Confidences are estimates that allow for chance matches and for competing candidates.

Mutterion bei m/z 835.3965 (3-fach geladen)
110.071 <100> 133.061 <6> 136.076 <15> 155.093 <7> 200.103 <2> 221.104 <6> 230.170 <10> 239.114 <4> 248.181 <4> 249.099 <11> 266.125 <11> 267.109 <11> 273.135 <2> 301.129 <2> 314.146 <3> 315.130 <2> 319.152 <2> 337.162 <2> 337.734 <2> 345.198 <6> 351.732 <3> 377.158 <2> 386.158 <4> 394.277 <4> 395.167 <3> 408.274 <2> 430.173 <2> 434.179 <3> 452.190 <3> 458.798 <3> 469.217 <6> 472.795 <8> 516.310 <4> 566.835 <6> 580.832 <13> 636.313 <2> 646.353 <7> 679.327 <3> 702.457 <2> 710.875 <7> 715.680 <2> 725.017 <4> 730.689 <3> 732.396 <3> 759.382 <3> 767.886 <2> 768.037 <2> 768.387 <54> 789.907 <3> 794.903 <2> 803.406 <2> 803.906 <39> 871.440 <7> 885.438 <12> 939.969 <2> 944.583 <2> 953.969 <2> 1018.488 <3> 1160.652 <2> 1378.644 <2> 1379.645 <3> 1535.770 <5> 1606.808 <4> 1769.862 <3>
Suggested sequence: [+229.1629]-DK[+229.1629]LESEMEDAYHEHQAN (almost certain, 99%)
Mods: a TMT 6/10/11-plex tag on the N-terminus and a TMT 6/10/11-plex tag on K2 | Chemical formula: C100[13C]8H164N26[15N]2O38S | Monoisotopic mass: 2503.1691 Da | Precursor error: -0.6 ppm | Explained intensity: 83% | Backbone bonds with an ion: 14 of 16 | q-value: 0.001 | From protein: Splicing factor, proline- and glutamine-rich (SFPQ, P23246) | Protein positions: 517-533 | Taxon: Homo sapiens | Neutral mass: 2503.168 Da
Ions assigned: immonium H = 110.07 | y1 = 133.06 | immonium Y = 136.08 | internal-QA = 200.10 | cleaved tag = 230.17 | internal-HE-CO = 239.11 | internal-HE-H2O = 249.10 | internal-HQ = 266.13 | internal-HE = 267.11 | internal-YH-CO = 273.14 | internal-YH = 301.13 | y3-H2O = 314.15 | y3-NH3 = 315.13 | internal-HQA = 337.16 | b1 = 345.20 | b2^2+ = 351.73 | internal-EHQ-H2O = 377.16 | internal-EHQ = 395.17 | b3^2+ = 408.27 | internal-YHE = 430.17 | y4-NH3 = 452.19 | y4 = 469.22 | b4^2+ = 472.80 | b5^2+ = 516.31 | b6^2+ = 580.83 | b7^2+ = 646.35 | b2 = 702.46 | b8^2+ = 710.88 | b9-H2O^2+ = 759.38 | b9^2+ = 768.39 | b10-H2O^2+ = 794.90 | b10^2+ = 803.91 | b11^2+ = 885.44 | b4 = 944.58 | b12^2+ = 953.97 | b13^2+ = 1018.49 | b6 = 1160.65 | b9 = 1535.77 | b10 = 1606.81 | b11 = 1769.86

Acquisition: Taxon: Homo sapiens. Sample conditions: strain: HUDEP2; material: cells; mixed conditions: wild type and HBB knockout. Digest: trypsin. Acquisition details: instrument LTQ Orbitrap, fragmentation HCD.